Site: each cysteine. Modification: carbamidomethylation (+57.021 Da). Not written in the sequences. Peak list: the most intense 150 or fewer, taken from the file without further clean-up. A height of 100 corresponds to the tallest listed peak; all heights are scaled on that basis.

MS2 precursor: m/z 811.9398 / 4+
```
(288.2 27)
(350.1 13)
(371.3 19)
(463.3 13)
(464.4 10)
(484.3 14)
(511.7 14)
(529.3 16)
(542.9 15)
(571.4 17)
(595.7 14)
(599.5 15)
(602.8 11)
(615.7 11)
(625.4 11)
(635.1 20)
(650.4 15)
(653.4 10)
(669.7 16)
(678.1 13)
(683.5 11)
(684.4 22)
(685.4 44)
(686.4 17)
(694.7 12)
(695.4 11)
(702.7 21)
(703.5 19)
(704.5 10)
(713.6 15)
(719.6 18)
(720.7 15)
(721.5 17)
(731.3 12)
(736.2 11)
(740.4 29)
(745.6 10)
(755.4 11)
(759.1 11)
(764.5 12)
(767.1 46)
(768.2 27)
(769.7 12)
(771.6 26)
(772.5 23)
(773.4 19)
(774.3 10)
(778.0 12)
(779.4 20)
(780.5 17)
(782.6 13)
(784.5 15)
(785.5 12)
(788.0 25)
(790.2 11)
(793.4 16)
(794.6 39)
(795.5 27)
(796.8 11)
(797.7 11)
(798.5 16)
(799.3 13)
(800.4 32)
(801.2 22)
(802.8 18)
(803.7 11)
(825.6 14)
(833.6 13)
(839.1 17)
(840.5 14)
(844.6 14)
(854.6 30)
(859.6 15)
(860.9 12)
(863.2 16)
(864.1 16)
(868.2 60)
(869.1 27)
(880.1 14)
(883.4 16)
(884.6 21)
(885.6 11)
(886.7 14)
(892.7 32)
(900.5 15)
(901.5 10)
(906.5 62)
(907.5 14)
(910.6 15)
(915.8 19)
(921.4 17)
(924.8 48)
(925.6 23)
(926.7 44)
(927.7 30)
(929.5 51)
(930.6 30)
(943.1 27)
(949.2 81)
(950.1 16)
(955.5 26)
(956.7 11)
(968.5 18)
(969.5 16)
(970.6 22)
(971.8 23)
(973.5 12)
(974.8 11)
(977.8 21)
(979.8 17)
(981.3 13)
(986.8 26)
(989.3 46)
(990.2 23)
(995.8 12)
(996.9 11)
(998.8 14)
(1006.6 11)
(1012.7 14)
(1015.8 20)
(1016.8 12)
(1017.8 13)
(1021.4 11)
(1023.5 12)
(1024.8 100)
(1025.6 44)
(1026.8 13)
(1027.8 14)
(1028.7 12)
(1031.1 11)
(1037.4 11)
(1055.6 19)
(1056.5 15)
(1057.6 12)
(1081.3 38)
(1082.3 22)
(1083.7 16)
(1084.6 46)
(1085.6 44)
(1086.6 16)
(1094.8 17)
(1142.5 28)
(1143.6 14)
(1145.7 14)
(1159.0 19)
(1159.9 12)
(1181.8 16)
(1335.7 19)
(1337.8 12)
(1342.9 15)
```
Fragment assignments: 371.3 = y3+; 484.3 = y4+; 571.4 = y5+; 685.4 = y6+; 800.4 = y7+; 929.5 = y8+; 1057.6 = y9+; 767.1 = y13++; 868.2 = y15++; 924.8 = y16++; 989.3 = y17++; 1024.8 = y18++; 1081.3 = y19++; 1145.7 = y20++; 906.5 = y24+++; 949.2 = y25+++; 288.2 = b3+; 529.3 = b5+; 884.6 = b8+; 955.5 = b9+; 1084.6 = b10+; 970.6 = b18++; 1094.8 = b20++; 1337.8 = b24++; 686.4 = y6+ isotope; 801.2 = y7+ isotope; 885.6 = b8+ isotope; 930.6 = y8+ isotope; 956.7 = b9+ isotope
ID: SAEIKELLAEIAELSDKVTFKEDNSLPVR - very high, 99%
Formula: C143H238N36O49
Monoisotopic mass: 3243.7238 Da
Share of listed intensity explained: 32%
Bond coverage: 19 of 28
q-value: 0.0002

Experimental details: Digestion of the proteins employed trypsin. Fragment spectra were generated by CID and measured on LTQ Orbitrap Elite. Fragment tolerance: 0.5 m/z.